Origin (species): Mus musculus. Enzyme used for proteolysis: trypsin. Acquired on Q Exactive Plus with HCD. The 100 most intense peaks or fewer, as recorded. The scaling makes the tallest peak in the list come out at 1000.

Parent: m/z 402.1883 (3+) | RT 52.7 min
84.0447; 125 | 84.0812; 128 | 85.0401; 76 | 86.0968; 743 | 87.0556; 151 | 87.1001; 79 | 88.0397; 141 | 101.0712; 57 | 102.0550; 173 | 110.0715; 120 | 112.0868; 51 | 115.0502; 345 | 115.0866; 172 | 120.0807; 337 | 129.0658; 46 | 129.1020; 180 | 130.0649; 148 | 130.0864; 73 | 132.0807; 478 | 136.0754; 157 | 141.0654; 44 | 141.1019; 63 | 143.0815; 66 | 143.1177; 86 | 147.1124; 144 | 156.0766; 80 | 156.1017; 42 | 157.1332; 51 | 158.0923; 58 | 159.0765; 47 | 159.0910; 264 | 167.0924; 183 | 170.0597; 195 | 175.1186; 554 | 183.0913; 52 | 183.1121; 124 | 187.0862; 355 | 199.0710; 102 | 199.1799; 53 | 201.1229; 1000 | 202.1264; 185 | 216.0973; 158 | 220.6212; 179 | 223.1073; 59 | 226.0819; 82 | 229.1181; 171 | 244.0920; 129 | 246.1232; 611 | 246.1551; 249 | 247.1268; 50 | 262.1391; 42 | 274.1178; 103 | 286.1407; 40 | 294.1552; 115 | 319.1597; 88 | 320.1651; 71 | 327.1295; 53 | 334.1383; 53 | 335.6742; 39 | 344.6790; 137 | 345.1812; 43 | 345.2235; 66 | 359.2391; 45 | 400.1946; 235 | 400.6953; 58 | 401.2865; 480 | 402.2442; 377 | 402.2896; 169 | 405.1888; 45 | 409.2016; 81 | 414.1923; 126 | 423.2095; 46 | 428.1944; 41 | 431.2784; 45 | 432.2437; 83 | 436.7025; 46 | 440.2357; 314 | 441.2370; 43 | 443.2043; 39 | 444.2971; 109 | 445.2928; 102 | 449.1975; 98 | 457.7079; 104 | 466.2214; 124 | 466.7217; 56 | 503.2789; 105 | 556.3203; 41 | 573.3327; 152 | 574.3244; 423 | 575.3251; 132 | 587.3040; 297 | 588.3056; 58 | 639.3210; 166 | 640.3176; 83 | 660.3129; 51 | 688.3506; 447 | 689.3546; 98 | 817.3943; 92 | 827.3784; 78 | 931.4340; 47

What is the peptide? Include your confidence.
SWNETFH(+57.02)AR
Match probability: 90%
Close rivals: none

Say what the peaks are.
246.12 is a2; 175.12 is y1; 688.35 is y5; 120.08 is Imm-F; 440.24 is y3; 587.30 is y4; 159.09 is Imm-W; 246.16 is y2; 400.19 is y6-H2O^2; 220.62 is y3^2; 102.06 is Imm-E; 87.06 is Imm-N; 344.68 is y5^2; 84.04 is Imm-E-H2O; 466.22 is y7^2; 110.07 is Imm-H; 294.16 is y4^2; 457.71 is y7-NH3^2; 274.12 is b2; 689.35 is y5 isotope; 817.39 is y6; 409.20 is y6^2; 158.09 is y1-NH3; 400.70 is y6-H2O^2 isotope; 588.31 is y4 isotope; 466.72 is y7^2 isotope; 112.09 is Imm-R-NH3; 247.13 is a2 isotope; 931.43 is y7; 423.21 is y3-NH3; 441.24 is y3 isotope; 345.18 is y5^2 isotope; 443.20 is internal TFH(+57.02); 335.67 is y5-H2O^2